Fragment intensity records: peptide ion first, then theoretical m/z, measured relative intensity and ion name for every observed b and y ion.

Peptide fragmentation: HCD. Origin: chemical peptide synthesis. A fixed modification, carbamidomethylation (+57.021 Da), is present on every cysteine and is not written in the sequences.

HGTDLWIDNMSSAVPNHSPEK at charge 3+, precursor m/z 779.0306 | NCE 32
147.1128 -- 0.06 y_1+
187.1077 -- 0.06 y_3++
195.0876 -- 0.02 b_2+
276.1554 -- 0.01 y_2+
296.1353 -- 0.01 b_3+
355.6665 -- 0.02 b_6++
373.2082 -- 0.07 y_3+
404.7010 -- 0.03 y_7++
411.1623 -- 0.02 b_4+
412.2085 -- 0.07 b_7++
454.2352 -- 0.04 y_8++
460.2402 -- 0.04 y_4+
469.7220 -- 0.01 b_8++
524.2463 -- 0.07 b_5+
526.7434 -- 0.02 b_9++
533.2698 -- 0.01 y_10++
592.2637 -- 0.07 b_10++
597.2991 -- 1.00 y_5+
699.3275 -- 0.01 y_13++
710.3256 -- 0.09 b_6+
711.3420 -- 0.04 y_6+
756.8410 -- 0.01 y_14++
764.3484 -- 0.01 b_14++
808.3948 -- 0.21 y_7+
907.4632 -- 0.04 y_8+
938.4258 -- 0.05 b_17++
938.4366 -- 0.05 b_8+
978.5003 -- 0.02 y_9+
981.9418 -- 0.01 b_18++
1052.4796 -- 0.05 b_9+
1065.5323 -- 0.05 y_10+
1099.5128 -- 0.01 y_20++
1152.5643 -- 0.04 y_11+
1183.5200 -- 0.01 b_10+
1283.6049 -- 0.01 y_12+
1428.6212 -- 0.01 b_13+

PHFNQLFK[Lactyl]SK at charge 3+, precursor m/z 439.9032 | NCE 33
147.1128 -- 0.17 y_1+
234.1448 -- 0.48 y_2+
235.1190 -- 0.93 b_2+
248.6188 -- 0.31 b_4++
291.1683 -- 0.03 y_4++
312.6481 -- 0.08 b_5++
382.1874 -- 0.13 b_3+
434.2609 -- 0.64 y_3+
496.2303 -- 0.31 b_4+
581.3293 -- 1.00 y_4+
624.2889 -- 0.38 b_5+
694.4134 -- 0.12 y_5+

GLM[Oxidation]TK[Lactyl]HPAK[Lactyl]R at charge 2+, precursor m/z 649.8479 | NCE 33
171.1128 -- 0.08 b_2+
175.1190 -- 0.13 y_1+
318.1482 -- 0.05 b_3+
340.6956 -- 0.04 y_5++
375.2350 -- 0.05 y_2+
419.1959 -- 0.03 b_4+
440.7536 -- 0.04 y_6++
446.2722 -- 0.03 y_3+
491.2774 -- 0.04 y_7++
543.3250 -- 1.00 y_4+
564.7952 -- 0.18 y_8++
619.3120 -- 0.06 b_5+
621.3372 -- 0.02 y_9++
680.3839 -- 0.57 y_5+
756.3709 -- 0.09 b_6+
880.4999 -- 0.16 y_6+
981.5476 -- 0.26 y_7+
1124.5769 -- 0.02 b_9+

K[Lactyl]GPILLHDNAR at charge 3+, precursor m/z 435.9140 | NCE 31
175.1190 -- 1.00 y_1+
238.1166 -- 0.06 y_4++
258.1448 -- 0.12 b_2+
306.6461 -- 0.42 y_5++
355.1976 -- 0.04 b_3+
360.1990 -- 0.13 y_3+
363.1881 -- 0.11 y_6++
416.2580 -- 0.01 b_7++
419.7301 -- 0.38 y_7++
468.2816 -- 0.07 b_4+
475.2259 -- 0.34 y_4+
524.7985 -- 0.22 y_9++
553.3093 -- 0.22 y_10++
581.3657 -- 0.05 b_5+
612.2849 -- 0.71 y_5+
725.3689 -- 0.32 y_6+
838.4530 -- 0.17 y_7+
951.5370 -- 0.04 y_8+

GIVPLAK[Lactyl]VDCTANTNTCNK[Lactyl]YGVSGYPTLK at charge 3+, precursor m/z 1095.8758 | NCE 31
147.1128 -- 0.17 y_1+
171.1128 -- 0.40 b_2+
260.1969 -- 0.13 y_2+
270.1812 -- 0.12 b_3+
361.2445 -- 0.05 y_3+
367.2340 -- 0.04 b_4+
376.2393 -- 0.03 b_7++
432.7449 -- 0.03 y_8++
458.2973 -- 1.00 y_4+
480.3181 -- 0.04 b_5+
551.3552 -- 0.10 b_6+
621.3607 -- 0.13 y_5+
678.3821 -- 0.20 y_6+
751.4713 -- 0.26 b_7+
765.4141 -- 0.88 y_7+
850.5397 -- 0.13 b_8+
864.4825 -- 0.16 y_8+
921.5040 -- 0.72 y_9+
965.5666 -- 0.07 b_9+
994.9727 -- 0.03 y_17++
1084.5674 -- 0.41 y_10+
1101.5302 -- 0.03 b_19++
1161.0305 -- 0.03 y_20++
1268.0781 -- 0.01 y_22++
1284.6835 -- 0.08 y_11+
1398.7263 -- 0.06 y_12+
1463.1915 -- 0.01 b_26++
1558.2573 -- 0.03 y_27++
1626.8156 -- 0.06 b_15+
1659.8047 -- 0.01 y_14+
1887.8939 -- 0.05 b_17+

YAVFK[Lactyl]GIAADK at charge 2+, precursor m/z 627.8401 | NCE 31
147.1128 -- 0.21 y_1+
235.1077 -- 1.00 b_2+
262.1397 -- 0.13 y_2+
333.1768 -- 0.16 y_3+
334.1761 -- 0.29 b_3+
341.1840 -- 0.01 b_5++
387.7214 -- 0.01 y_7++
404.2140 -- 0.25 y_4+
461.2556 -- 0.11 y_8++
461.7553 -- 0.05 b_8++
481.2445 -- 0.02 b_4+
510.7899 -- 0.06 y_9++
517.2980 -- 0.05 y_5+
574.3195 -- 0.47 y_6+
681.3607 -- 0.02 b_5+
738.3821 -- 0.01 b_6+
774.4356 -- 0.29 y_7+
921.5040 -- 0.52 y_8+
922.5033 -- 0.22 b_8+
1020.5724 -- 0.30 y_9+
1091.6095 -- 0.11 y_10+
1108.5674 -- 0.01 b_10+

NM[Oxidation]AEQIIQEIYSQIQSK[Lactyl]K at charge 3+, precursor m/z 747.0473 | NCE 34
147.1128 -- 0.19 y_1+
262.0856 -- 0.32 b_2+
333.1227 -- 0.18 b_3+
347.2289 -- 0.23 y_2+
434.2609 -- 0.60 y_3+
462.1653 -- 0.22 b_4+
527.2824 -- 0.04 y_8++
562.3195 -- 0.39 y_4+
590.2239 -- 0.44 b_5+
675.4036 -- 0.39 y_5+
703.3079 -- 1.00 b_6+
803.4622 -- 0.15 y_6+
816.3920 -- 0.34 b_7+
890.4942 -- 0.82 y_7+
944.4506 -- 0.11 b_8+
1053.5575 -- 0.92 y_8+
1073.4932 -- 0.29 b_9+
1166.6416 -- 0.22 y_9+
1186.5773 -- 0.05 b_10+
1295.6842 -- 0.19 y_10+
1423.7427 -- 0.09 y_11+

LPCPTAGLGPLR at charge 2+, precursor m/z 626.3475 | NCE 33
175.1190 -- 0.16 y_1+
211.1441 -- 0.10 b_2+
288.2030 -- 0.01 y_2+
371.1747 -- 0.14 b_3+
385.2558 -- 0.01 y_3+
441.2638 -- 0.09 y_9++
442.2773 -- 0.06 y_4+
521.2791 -- 0.10 y_10++
555.3613 -- 0.02 y_5+
569.2752 -- 0.07 b_5+
569.8055 -- 0.14 y_11++
612.3828 -- 0.14 y_6+
683.4199 -- 0.08 y_7+
784.4676 -- 0.09 y_8+
881.5203 -- 1.00 y_9+
1041.5510 -- 0.35 y_10+
1138.6038 -- 0.04 y_11+

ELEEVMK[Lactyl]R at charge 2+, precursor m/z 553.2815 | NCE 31
175.1190 -- 0.90 y_1+
243.1339 -- 0.30 b_2+
303.1756 -- 0.10 y_4++
372.1765 -- 0.08 b_3+
375.2350 -- 0.34 y_2+
432.2182 -- 0.02 y_6++
501.2191 -- 0.04 b_4+
506.2755 -- 1.00 y_3+
605.3439 -- 0.85 y_4+
731.3280 -- 0.01 b_6+
734.3865 -- 0.67 y_5+
863.4291 -- 0.78 y_6+
976.5132 -- 0.01 y_7+

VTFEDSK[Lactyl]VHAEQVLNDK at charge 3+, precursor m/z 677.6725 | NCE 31
147.1128 -- 0.45 y_1+
201.1234 -- 1.00 b_2+
262.1397 -- 0.34 y_2+
348.1918 -- 0.04 b_3+
358.7005 -- 0.03 y_6++
376.1827 -- 0.46 y_3+
423.2218 -- 0.02 y_7++
477.2344 -- 0.04 b_4+
489.2667 -- 0.25 y_4+
527.2698 -- 0.19 y_9++
576.8040 -- 0.07 y_10++
588.3351 -- 0.18 y_5+
676.8621 -- 0.48 y_11++
679.2933 -- 0.05 b_6+
716.3937 -- 0.11 y_6+
720.3781 -- 0.43 y_12++
777.8915 -- 0.46 y_13++
828.4174 -- 0.02 b_14++
842.4128 -- 0.83 y_14++
845.4363 -- 0.07 y_7+
879.4094 -- 0.08 b_7+
915.9471 -- 0.57 y_15++
966.4709 -- 0.35 y_16++
1053.5323 -- 0.65 y_9+
1152.6007 -- 0.15 y_10+
1352.7168 -- 0.02 y_11+
1439.7489 -- 0.04 y_12+
1554.7759 -- 0.02 y_13+